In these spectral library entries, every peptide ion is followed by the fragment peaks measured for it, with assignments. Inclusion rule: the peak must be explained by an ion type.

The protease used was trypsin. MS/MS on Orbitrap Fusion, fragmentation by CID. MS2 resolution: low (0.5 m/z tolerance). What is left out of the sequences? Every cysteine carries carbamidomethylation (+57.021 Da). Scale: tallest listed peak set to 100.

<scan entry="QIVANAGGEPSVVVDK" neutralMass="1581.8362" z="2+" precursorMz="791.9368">
<mz_values>782.9 743.4 986.5 580.4 1057.6 987.5 744.4 823.5 929.6 1171.7 460.3 840.3 597.4 526.3 341.3 654.5 324.2 1172.6 637.4 671.5 1341.7 1242.6 395.2</mz_values>
<intensity_values>100 74 49 44 31 28 24 20 19 18 18 18 14 11 11 11 11 10 10 10 9 8 8</intensity_values>
<assignment>"parent-H2O 2+" "y(7)" "y(10)" "b(6)-NH3" "y(11)" "y(10) 13C" "y(7) 13C" "b(9)-NH3" "y(9)" "y(12)" "y(4)" "b(9)" "b(6)" "b(5)" "b(3)" "b(7)" "b(3)-NH3" "y(12) 13C" "b(7)-NH3" "y(14) 2+" "y(14)" "y(13)" "b(4)-NH3"</assignment>
</scan>
Est. probability: 99%

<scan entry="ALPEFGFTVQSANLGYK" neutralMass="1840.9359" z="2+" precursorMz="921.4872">
<mz_values>829.7 880.5 1284.6 752.4 1080.6 979.5 665.4 762.5 944.5 594.3 367.1 1285.6 1090.5 1227.6 881.6 615.4 1081.6 1362.6 763.4 480.2</mz_values>
<intensity_values>100 12 9 8 8 7 5 5 5 4 4 4 3 3 3 2 2 2 2 2</intensity_values>
<assignment>"y(15) 2+" "y(8)" "y(12)" "y(7)" "y(10)" "y(9)" "y(6)" "b(7)" "b(9)-H2O" "y(5)" "y(3)" "y(12) 13C" "b(10)" "y(11)" "y(8) 13C" "b(6)" "y(10) 13C" "b(13)" "b(7) 13C" "y(4)"</assignment>
</scan>
Est. probability: 99%

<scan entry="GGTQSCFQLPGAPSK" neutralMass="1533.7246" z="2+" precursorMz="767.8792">
<mz_values>556.3 979.5 1204.5 331.2 961.5 557.3 669.4 980.4 759.1 1191.5 1205.6 944.6 797.4 1104.6 670.6 848.5 866.5 1192.6 538.4 721.3 701.9 1186.5 945.6</mz_values>
<intensity_values>100 32 31 28 27 21 16 13 13 12 12 11 8 7 7 6 5 5 5 5 5 5 5</intensity_values>
<assignment>"y(6)" "b(9)" "b(12)" "y(3)" "b(9)-H2O" "y(6) 13C" "y(7)" "b(9) 13C" "parent-H2O 2+" "y(11)" "b(12) 13C" "y(9)" "y(8)" "y(10)" "y(7) 13C" "b(8)-H2O" "b(8)" "y(11) 13C" "y(6)-H2O" "b(7)-NH3" "y(13)-H2O 2+" "b(12)-H2O" "y(9) 13C"</assignment>
</scan>
Est. probability: 99%